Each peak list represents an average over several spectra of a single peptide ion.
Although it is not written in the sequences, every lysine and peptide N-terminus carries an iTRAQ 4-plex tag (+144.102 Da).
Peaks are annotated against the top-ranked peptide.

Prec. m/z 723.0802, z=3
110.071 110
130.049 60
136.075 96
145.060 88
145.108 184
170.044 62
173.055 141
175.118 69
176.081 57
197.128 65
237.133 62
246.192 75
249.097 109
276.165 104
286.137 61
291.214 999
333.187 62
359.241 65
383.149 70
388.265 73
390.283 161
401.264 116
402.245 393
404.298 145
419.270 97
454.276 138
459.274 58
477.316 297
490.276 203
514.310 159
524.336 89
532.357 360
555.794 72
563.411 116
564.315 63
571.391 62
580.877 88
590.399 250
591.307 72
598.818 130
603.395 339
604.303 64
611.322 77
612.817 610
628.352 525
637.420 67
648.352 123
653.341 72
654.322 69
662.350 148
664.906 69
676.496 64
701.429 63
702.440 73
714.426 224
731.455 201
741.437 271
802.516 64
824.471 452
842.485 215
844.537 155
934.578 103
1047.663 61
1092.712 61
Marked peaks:
- 291.214: y1
- 419.270: y2
- 532.357: y3
- 603.395: y4
- 731.455: y5
- 844.537: y6
- 514.310: b3
- 628.352: b4
- 741.437: b5
- 842.485: b6
- 490.276: b7^2
- 555.794: b8^2
- 612.817: b9^2
- 662.350: b10^2
- 401.264: y2-H2O
- 402.245: y2-NH3
- 714.426: y5-NH3
- 611.322: b4-NH3
- 824.471: b6-H2O
- 604.303: b9-NH3^2
- 653.341: b10-H2O^2
- 383.149: HMN internal
- 110.071: immonium H
- 145.108: cleaved tag
Putative IDs: {"QLQNITHMNVIQALQK": "almost certain"}
Chemical formula: C89[13C]6H163N27[15N]2O26S
Calculated monoisotopic mass: 2166.2187 Da
Explained intensity: 62%
Bond coverage: 13 of 15

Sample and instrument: In terms of species, the sample is from Plasmodium falciparum. For these spectra the fragmentation method was HCD.